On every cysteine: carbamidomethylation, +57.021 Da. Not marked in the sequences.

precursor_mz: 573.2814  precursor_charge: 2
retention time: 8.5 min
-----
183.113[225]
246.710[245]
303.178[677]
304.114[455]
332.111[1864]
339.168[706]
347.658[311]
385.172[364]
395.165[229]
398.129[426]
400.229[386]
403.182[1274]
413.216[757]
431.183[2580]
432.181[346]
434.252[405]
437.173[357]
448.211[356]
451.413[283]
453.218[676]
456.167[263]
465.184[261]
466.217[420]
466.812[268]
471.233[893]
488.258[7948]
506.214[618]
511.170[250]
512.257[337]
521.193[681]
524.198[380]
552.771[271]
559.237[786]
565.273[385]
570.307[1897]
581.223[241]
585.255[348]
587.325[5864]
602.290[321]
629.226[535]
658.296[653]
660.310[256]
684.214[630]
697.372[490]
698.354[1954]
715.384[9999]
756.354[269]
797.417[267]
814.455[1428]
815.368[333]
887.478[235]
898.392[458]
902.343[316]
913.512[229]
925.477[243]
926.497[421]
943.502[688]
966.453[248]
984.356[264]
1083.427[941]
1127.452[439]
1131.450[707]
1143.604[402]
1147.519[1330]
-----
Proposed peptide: SDEVQVGQQR (0.99)
Modified residues: none
Elemental formula: C45H76N16O19
Intensity explained: 68%
Bond coverage: 6 of 9
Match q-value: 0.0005
Protein: Complement C3 (C3, P01024)
Location: 1573-1582
Protein's organism: Homo sapiens
Annotation:
303.178 y2
304.114 a3
332.111 b3
403.182 a4
413.216 int(QVGQ)
431.183 b4
471.233 y4-NH3
488.258 y4
559.237 b5
570.307 y5-NH3
587.325 y5
658.296 b6
698.354 y6-NH3
715.384 y6
797.417 y7-NH3
814.455 y7
925.477 y8-H2O
943.502 y8

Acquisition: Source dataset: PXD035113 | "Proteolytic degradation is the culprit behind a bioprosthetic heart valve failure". Origin (species): Homo sapiens. Protein cleavage by trypsin. The spectra were recorded on maXis.